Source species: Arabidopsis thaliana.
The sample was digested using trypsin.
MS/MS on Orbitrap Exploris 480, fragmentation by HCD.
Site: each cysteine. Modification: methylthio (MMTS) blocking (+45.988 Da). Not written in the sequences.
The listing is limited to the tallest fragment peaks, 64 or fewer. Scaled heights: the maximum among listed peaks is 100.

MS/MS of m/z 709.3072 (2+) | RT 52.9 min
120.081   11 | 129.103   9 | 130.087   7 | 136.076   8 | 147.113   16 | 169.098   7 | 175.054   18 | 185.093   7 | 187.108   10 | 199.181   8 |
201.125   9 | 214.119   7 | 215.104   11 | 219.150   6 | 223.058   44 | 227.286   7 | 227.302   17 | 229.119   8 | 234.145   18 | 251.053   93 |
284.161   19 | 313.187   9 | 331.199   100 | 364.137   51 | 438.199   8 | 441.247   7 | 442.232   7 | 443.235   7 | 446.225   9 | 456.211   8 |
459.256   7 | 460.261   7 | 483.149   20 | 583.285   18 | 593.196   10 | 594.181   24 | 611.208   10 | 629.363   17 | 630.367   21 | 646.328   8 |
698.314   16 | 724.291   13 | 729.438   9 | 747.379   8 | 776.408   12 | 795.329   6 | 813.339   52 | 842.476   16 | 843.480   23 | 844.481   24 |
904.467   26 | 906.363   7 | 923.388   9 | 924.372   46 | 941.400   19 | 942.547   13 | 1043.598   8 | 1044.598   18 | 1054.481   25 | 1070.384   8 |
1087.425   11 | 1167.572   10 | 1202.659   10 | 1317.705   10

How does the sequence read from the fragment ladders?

The precursor is at m/z 709.3072, its charge is 2+, and its neutral mass is 1416.600 Da.

y ladder, starting at 19.018 for water plus a proton, read from the C-terminus:
y1 147.113: +128.095 = K
y2 234.145: +87.032 = S
y3 331.199: +97.054 = P
y4 446.225: +115.026 = D
y5 583.285: +137.060 = H
y6 698.314: +115.029 = D
y7 813.339: +115.025 = possibly D
y8 941.400: +128.061 = Q
y9 1054.481: +113.081 = L/I
y10 1167.572: +113.091 = L/I
Spacing between the final y ion and MH+: 250.04 = maybe C(+45.99) + T; order not shown

The b ladder begins at 1.007 (a proton) and is read from the N-terminus:
b2 251.053: +250.046 = maybe C(+45.99) + T; order not shown
b3 364.137: +113.084 = L/I
b 1087.425: +723.288 = a gap of unknown composition
Spacing between the final b ion and MH+ minus water: 312.17 = a gap of unknown composition

What the steps support is [250.046]LLQ[115.025]DHDPSK; they leave the rest open. Each L may be isoleucine.

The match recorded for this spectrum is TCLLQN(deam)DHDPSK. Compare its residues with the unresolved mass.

TC(mmts) accounts for the 250.046 gap (calc. 250.045).
N(deam) accounts for the 115.025 gap (calc. 115.027).
Its calculated mass is 1416.601 Da, and the precursor gives 1416.600.

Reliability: high
Annotated peaks: 331.20: y3+, 251.05: b2+, 813.34: y7+, 364.14: b3+, 924.37: y8-NH3+, 223.06: a2+, 1054.48: y9+, 483.15: internal N(deam)DHD, 941.40: y8+, 583.29: y5+, 234.15: y2+, 147.11: y1+, 698.31: y6+, 1087.43: b9+, 1167.57: y10+, 129.10: y1-H2O+, 923.39: y8-H2O+, 313.19: y3-H2O+, 446.23: y4+, 185.09: internal PS, 130.09: y1-NH3+, 795.33: y7-H2O+